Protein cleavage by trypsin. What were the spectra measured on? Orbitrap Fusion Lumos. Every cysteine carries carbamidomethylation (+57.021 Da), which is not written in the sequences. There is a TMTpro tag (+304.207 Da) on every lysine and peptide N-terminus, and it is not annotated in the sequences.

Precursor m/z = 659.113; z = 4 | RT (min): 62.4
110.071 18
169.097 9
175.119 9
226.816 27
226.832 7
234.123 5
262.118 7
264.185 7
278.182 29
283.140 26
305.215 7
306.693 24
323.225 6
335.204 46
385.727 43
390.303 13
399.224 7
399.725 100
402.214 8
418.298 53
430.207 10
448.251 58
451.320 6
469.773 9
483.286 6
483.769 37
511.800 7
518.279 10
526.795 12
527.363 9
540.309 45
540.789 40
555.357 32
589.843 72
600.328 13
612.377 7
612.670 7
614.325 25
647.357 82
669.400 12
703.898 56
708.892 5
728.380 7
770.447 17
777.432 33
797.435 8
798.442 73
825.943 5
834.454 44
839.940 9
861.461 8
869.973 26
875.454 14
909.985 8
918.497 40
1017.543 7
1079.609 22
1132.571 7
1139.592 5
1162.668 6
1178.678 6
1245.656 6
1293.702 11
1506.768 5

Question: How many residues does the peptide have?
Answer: It has 20 residues.

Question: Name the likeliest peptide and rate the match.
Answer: LHGGEPANFLDVGGGATKER, 99%

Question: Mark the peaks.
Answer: 175.119 -> y1, 483.286 -> y6^2+, 511.800 -> y7^2+, 1079.609 -> y8, 540.309 -> y8^2+, 1178.678 -> y9, 589.843 -> y9^2+, 1293.702 -> y10, 647.357 -> y10^2+, 703.898 -> y11^2+, 777.432 -> y12^2+, 834.454 -> y13^2+, 869.973 -> y14^2+, 918.497 -> y15^2+, 612.670 -> y15^3+, 418.298 -> b1, 555.357 -> b2, 278.182 -> b2^2+, 612.377 -> b3, 306.693 -> b3^2+, 669.400 -> b4, 335.204 -> b4^2+, 798.442 -> b5, 399.725 -> b5^2+, 448.251 -> b6^2+, 483.769 -> b7^2+, 540.789 -> b8^2+, 614.325 -> b9^2+, 728.380 -> b11^2+, 861.461 -> y14-NH3^2+, 909.985 -> y15-NH3^2+, 390.303 -> a1, 527.363 -> a2, 770.447 -> a5, 169.097 -> int PA, 234.123 -> int NF-CO, 262.118 -> int NF, 283.140 -> int PAN, 430.207 -> int PANF, 110.071 -> immonium H, 305.215 -> whole tag

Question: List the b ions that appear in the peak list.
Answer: b1, b2, b3, b4, b5, b6, b7, b8, b9 and b11.